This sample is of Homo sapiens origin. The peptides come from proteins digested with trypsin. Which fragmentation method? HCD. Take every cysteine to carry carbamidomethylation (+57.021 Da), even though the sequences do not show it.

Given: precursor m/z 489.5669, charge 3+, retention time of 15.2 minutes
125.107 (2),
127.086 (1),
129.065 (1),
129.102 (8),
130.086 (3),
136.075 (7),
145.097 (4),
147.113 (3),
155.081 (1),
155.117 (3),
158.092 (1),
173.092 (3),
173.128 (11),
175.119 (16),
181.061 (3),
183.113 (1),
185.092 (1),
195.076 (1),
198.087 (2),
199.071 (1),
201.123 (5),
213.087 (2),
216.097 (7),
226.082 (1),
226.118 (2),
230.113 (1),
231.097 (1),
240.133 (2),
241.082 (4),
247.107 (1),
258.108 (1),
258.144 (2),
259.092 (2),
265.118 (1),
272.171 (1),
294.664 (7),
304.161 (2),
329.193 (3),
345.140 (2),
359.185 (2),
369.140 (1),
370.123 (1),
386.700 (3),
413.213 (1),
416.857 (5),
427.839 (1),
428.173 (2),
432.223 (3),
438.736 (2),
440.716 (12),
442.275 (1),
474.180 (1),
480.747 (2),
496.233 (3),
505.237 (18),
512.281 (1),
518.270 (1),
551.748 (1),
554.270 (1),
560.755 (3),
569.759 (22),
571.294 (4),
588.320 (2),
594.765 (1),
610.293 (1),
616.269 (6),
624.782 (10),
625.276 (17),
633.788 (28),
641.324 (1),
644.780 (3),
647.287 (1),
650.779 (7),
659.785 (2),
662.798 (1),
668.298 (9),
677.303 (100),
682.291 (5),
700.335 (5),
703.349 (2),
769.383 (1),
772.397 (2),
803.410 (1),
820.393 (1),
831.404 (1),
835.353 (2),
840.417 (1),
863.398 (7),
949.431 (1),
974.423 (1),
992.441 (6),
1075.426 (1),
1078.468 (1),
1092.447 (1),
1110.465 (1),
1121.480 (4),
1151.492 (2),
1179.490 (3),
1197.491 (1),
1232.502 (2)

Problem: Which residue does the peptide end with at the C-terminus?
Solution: R (arginine).

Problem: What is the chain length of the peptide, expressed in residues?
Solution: It has 11 residues.

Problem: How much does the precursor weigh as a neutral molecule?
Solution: 1465.679 Da, found by subtracting 1.00728 from the m/z and multiplying the difference by 3.

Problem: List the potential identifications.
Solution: LSQEEYERQER, 0.99

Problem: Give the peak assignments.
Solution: y10^2 = 677.303, y9^2 = 633.788, y8^2 = 569.759, y7^2 = 505.237, y9-17^2 = 625.276, y1 = 175.119, y6^2 = 440.716, a2 = 173.128, y9-18^2 = 624.782, y10-18^2 = 668.298, immonium Y = 136.075, internal-SQ = 216.097, y6-17 = 863.398, y4^2 = 294.664, y7-17 = 992.441, b2 = 201.123, y5-17 = 700.335, y8-17 = 1121.480, y4-17 = 571.294, internal-EE-18 = 241.082, y7-18^2 = 496.233, y8-18^2 = 560.755, y3 = 432.223, internal-SQE = 345.140, y5^2 = 359.185, y4 = 588.320, internal-EE = 259.092, internal-SQ-18 = 198.087, y2 = 304.161, y1-17 = 158.092, internal-EE-28 = 231.097, internal-QE-28 = 230.113, internal-SQEE = 474.180, b2-18 = 183.113, internal-QE = 258.108